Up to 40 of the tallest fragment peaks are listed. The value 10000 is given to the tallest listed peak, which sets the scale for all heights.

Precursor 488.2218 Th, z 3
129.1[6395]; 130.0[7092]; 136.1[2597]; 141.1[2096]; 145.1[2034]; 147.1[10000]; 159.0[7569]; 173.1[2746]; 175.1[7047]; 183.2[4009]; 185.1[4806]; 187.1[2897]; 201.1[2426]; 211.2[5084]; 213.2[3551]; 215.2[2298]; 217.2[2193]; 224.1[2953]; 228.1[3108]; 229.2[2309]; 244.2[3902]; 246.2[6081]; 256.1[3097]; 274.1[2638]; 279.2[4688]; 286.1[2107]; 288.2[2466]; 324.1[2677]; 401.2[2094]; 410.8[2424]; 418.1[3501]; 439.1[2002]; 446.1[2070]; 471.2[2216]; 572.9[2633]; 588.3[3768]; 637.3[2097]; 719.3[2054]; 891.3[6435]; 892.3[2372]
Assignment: unidentified

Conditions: The sample was obtained from Mus musculus. Source instrument: Orbitrap Fusion Lumos. Fragment tolerance: 0.5 m/z.